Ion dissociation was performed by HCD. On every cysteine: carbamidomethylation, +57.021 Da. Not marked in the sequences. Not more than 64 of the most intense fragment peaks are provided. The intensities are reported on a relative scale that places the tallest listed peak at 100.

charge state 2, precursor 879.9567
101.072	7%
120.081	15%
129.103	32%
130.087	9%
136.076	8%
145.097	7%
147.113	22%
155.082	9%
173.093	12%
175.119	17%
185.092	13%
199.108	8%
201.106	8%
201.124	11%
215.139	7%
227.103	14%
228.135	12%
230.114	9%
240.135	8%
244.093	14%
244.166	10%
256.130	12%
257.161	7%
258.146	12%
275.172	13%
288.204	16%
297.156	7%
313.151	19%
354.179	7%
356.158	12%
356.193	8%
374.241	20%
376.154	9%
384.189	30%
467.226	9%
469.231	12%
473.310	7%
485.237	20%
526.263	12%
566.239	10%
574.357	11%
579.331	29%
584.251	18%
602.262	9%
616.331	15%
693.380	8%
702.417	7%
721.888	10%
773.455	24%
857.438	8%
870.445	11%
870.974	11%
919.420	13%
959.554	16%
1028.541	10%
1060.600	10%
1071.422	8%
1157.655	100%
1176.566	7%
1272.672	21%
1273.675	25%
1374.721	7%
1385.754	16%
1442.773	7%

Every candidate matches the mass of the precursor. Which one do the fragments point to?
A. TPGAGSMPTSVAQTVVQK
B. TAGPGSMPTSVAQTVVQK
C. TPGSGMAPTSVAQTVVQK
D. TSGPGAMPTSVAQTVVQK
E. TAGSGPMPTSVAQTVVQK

E (TAGSGPMPTSVAQTVVQK). The b and y ion matches total 15 for A, 15 for B, 14 for C, 12 for D and 18 for E.

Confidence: 99%
Fragment assignments:
147.113 → y1
275.172 → y2
374.241 → y3
473.310 → y4
574.357 → y5
702.417 → y6
773.455 → y7
959.554 → y9
1060.600 → y10
1157.655 → y11
579.331 → y11^2
1385.754 → y13
693.380 → y13^2
1442.773 → y14
721.888 → y14^2
173.093 → b2
230.114 → b3
602.262 → b7
129.103 → y1-18
130.087 → y1-17
257.161 → y2-18
258.146 → y2-17
155.082 → b2-18
356.158 → b5-18
584.251 → b7-18
145.097 → a2
199.108 → internal PT
201.124 → internal TV
228.135 → internal VQ
101.072 → imm. Q